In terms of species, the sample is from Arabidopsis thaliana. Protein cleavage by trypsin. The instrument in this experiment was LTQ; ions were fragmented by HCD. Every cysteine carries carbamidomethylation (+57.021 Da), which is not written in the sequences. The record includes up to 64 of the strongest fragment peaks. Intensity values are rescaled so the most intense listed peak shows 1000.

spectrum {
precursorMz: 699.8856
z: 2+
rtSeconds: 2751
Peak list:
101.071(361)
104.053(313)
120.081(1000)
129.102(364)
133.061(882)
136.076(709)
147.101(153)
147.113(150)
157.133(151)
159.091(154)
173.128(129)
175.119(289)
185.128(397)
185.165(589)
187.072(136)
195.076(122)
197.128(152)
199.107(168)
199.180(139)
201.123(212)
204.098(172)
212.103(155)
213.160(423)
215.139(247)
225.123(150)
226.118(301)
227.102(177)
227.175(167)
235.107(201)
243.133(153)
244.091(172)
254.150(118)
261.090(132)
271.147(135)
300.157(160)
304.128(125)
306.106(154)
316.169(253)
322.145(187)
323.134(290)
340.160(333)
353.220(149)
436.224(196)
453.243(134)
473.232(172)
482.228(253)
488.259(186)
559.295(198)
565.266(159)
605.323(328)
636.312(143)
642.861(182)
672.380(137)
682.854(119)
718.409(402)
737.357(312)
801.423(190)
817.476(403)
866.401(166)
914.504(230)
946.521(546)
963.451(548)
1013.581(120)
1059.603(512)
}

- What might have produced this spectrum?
  NPQLEVITELSR (firm, 99%)

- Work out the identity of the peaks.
  175.119 y1+, 605.323 y5+, 718.409 y6+, 817.476 y7+, 946.521 y8+, 1059.603 y9+, 642.861 y11++, 212.103 b2+, 340.160 b3+, 453.243 b4+, 195.076 b2-NH3+, 323.134 b3-NH3+, 565.266 b5-NH3+, 101.071 Q immonium
Likely also present: IVMELYADTTPETAENFR [z=3] - 213.160 b2+, 636.312 y5+, 737.357 y6+, 866.401 y7+, 963.451 y8+